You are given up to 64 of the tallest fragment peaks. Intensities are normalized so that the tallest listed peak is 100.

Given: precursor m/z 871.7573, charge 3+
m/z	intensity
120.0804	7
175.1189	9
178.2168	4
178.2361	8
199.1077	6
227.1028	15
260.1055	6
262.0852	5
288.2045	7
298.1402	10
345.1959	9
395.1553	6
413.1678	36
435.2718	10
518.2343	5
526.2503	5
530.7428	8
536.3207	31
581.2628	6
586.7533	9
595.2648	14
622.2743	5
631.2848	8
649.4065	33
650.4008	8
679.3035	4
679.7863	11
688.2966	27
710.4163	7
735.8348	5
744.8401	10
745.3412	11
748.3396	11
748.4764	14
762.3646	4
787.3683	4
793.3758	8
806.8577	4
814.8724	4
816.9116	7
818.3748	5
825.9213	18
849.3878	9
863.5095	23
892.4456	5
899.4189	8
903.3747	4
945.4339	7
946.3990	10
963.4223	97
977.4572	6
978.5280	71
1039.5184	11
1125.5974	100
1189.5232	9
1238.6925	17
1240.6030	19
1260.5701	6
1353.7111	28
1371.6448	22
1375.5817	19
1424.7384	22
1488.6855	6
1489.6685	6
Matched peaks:
120.0804,imm F
175.1189,y1
199.1077,internal-PE-28
227.1028,internal-PE
262.0852,internal-GM(+15.99)G
288.2045,y2
298.1402,internal-PEA
413.1678,internal-PEAD
435.2718,y3
518.2343,b5
526.2503,internal-PEADL
530.7428,b10^2
536.3207,y4
586.7533,b11-17^2
595.2648,b11^2
622.2743,b12-17^2
649.4065,y5
679.3035,b13-18^2
679.7863,b13-17^2
688.2966,b13^2
735.8348,b14-18^2
744.8401,b14^2
745.3412,b14^2+i
748.3396,b7
748.4764,y6
816.9116,y14-18^2
818.3748,b15^2
825.9213,y14^2
849.3878,b8
863.5095,y7
946.3990,b9-17
963.4223,b9
978.5280,y8
1039.5184,y18-18^2
1125.5974,y9
1189.5232,b11
1238.6925,y10
1260.5701,b12
1353.7111,y11
1375.5817,b13
1424.7384,y12
1488.6855,b14
Best match: KGM(+15.99)GQTETNPEADLFDDVITFIR [0.99]
Calculated monoisotopic mass: 2612.2428 Da | Mass error: +2.8 ppm | Explained intensity: 82% | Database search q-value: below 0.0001 | Observed mass: 2612.250 Da | Order taken from the database: K1-Q5, T6-E7

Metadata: Digestion: trypsin. Measured on Orbitrap Fusion Lumos (HCD).